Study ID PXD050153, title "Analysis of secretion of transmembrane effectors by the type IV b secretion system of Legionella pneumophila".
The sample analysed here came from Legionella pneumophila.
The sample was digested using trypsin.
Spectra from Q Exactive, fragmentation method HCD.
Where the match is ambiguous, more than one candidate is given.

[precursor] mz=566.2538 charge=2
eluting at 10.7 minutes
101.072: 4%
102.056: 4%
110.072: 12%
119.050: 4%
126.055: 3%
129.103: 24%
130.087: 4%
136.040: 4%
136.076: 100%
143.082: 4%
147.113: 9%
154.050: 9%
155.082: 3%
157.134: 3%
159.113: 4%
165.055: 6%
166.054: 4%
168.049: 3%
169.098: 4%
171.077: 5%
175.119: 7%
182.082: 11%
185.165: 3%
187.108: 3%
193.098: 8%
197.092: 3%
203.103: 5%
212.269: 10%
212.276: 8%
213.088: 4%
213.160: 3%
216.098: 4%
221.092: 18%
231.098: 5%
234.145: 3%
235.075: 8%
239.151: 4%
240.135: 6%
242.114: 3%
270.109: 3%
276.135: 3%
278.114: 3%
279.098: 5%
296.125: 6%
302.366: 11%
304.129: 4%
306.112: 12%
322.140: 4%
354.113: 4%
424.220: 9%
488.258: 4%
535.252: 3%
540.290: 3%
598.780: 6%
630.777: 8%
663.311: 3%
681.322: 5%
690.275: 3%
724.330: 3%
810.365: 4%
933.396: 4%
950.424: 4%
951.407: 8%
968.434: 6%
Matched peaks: 182.082: y1, 296.125: y2, 424.220: y3, 681.322: y5, 810.365: y6, 968.434: y8, 221.092: b2, 322.140: b3, 950.424: b8, 278.114: y2-H2O, 279.098: y2-NH3, 535.252: y4-NH3, 663.311: y5-H2O, 951.407: y8-NH3, 304.129: b3-H2O, 690.275: b6-H2O, 933.396: b8-NH3, 193.098: a2, 203.103: int. TE-CO, 213.088: int. TE-H2O, 231.098: int. TE, 101.072: immonium Q, 102.056: immonium E, 136.076: immonium Y
Candidate peptides:
* YGTEEQKNY - almost certain, 99%
Molecular formula: C49H70N12O19
Cleavages seen: 7 of 8
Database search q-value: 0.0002
Observed mass: 1130.493 Da
Termini: one end was not made by the enzyme
Residues whose order the peaks leave open: E5-Q6